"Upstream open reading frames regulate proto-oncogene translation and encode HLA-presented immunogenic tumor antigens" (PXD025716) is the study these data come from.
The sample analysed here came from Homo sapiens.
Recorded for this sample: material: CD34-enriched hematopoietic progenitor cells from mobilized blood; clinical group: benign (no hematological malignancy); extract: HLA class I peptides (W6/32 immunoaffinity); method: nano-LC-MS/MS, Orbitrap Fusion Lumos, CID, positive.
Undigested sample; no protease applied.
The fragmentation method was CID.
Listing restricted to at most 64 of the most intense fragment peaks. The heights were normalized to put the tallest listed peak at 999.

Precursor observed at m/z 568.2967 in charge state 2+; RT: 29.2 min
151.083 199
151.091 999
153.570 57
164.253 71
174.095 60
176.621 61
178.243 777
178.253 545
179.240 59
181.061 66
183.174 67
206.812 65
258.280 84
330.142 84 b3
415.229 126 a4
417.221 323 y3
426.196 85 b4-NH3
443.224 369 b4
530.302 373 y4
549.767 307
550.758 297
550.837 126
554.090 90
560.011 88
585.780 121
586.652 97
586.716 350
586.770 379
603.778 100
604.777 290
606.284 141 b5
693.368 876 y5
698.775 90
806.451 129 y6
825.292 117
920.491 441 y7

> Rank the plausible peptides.
SQNIYIQNR
Assignment confidence: 0.99

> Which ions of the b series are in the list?
b3, b4 and b5.

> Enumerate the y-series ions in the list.
y3, y4, y5, y6 and y7.

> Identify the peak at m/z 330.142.
You are looking at b3 at m/z 330.142, which corresponds to the first 3 residues (SQN), charge 1+.

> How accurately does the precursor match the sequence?
We calculate m/z 568.2964, so the error is +0.6 ppm.